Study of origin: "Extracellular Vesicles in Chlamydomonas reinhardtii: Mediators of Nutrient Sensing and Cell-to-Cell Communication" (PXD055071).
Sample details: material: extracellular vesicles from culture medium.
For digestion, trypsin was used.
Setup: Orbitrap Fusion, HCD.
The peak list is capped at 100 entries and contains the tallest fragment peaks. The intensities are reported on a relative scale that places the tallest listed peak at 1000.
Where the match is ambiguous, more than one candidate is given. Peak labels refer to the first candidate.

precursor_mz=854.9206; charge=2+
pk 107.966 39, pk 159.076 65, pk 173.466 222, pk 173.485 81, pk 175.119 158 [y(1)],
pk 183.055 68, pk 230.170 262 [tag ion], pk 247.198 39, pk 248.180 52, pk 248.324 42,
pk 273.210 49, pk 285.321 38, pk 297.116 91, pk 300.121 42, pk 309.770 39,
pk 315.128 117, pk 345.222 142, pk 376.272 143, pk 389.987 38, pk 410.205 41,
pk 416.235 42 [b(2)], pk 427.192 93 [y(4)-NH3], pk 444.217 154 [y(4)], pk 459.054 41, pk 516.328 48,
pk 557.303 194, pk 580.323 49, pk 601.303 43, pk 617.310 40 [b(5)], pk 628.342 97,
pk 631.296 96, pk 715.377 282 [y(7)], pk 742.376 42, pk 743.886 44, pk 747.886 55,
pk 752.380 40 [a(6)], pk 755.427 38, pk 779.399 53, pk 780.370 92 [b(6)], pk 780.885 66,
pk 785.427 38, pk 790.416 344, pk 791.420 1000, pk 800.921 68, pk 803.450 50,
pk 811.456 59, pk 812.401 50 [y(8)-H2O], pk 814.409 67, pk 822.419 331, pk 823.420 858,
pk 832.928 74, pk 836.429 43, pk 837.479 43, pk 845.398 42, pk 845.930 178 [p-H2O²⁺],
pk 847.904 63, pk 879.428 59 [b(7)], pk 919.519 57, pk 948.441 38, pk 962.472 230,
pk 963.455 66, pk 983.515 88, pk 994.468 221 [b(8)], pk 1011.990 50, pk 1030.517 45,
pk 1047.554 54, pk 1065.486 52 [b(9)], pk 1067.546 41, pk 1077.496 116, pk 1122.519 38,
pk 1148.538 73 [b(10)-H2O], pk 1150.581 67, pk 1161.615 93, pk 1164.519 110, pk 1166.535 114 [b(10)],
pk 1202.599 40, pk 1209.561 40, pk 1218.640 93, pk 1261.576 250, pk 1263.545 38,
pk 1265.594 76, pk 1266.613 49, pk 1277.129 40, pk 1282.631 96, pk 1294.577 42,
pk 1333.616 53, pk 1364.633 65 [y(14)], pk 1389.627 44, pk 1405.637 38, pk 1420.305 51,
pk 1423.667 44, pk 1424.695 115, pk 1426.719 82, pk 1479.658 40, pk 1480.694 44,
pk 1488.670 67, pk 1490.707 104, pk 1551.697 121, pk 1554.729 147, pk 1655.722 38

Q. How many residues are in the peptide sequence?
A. 15 residues long.

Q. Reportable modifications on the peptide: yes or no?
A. Yes, report a TMT 6/10/11-plex tag on the N-terminus and deamidation on N14.

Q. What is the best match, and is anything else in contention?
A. (tmt)-DAGGSYVDATVPGN(deam)R
Match confidence: good